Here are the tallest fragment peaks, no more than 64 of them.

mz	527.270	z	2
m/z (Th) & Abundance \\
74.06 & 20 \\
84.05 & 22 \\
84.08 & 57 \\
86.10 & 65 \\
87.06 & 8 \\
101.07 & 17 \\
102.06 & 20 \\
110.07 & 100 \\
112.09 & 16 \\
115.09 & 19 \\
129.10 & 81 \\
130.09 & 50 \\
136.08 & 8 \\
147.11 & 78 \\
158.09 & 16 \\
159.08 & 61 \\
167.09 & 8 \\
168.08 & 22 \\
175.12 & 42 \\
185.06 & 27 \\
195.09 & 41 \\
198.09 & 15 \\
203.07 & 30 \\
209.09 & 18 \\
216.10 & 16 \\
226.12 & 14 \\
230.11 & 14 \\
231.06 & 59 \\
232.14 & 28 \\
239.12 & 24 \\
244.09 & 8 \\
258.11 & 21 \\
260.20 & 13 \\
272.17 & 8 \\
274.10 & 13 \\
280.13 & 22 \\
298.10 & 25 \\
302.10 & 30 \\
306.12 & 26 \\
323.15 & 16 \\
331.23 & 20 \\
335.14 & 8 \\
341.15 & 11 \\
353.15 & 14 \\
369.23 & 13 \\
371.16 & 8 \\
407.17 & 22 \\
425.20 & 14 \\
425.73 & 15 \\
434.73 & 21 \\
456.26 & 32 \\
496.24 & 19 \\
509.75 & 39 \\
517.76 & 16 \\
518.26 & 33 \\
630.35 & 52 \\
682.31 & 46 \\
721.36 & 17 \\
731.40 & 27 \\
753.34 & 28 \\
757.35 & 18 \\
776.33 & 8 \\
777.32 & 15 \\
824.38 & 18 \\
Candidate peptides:
#1 QGHTPSDALK (confidence 0.99)
Modified residues: none
Chemical formula: C44H72N14O16
Calculated monoisotopic mass: 1052.5251 Da
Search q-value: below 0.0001
Protein's organism: Myxococcus xanthus
Precursor neutral mass: 1052.525 Da
Peak annotations:
147.11 → y1
260.20 → y2
331.23 → y3
630.35 → y6
731.40 → y7
434.73 → y8(2+)
323.15 → b3
129.10 → y1-H2O
130.09 → y1-NH3
425.73 → y8-H2O(2+)
168.08 → b2-H2O
306.12 → b3-NH3
407.17 → b4-NH3
353.15 → b7-H2O(2+)
776.33 → b8-H2O
777.32 → b8-NH3
101.07 → a1
158.09 → a2
518.26 → parent-H2O(2+)
274.10 → int SDA
371.16 → int PSDA
74.06 → immonium T
84.05 → immonium Q-NH3
84.08 → immonium K-NH3
86.10 → immonium L/I
110.07 → immonium H

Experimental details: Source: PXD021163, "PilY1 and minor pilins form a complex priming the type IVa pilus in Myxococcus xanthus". Sample from Myxococcus xanthus DK 1622. Sample conditions: strain: DK1622 derivative. The protease used was trypsin. Instrument = Q Exactive.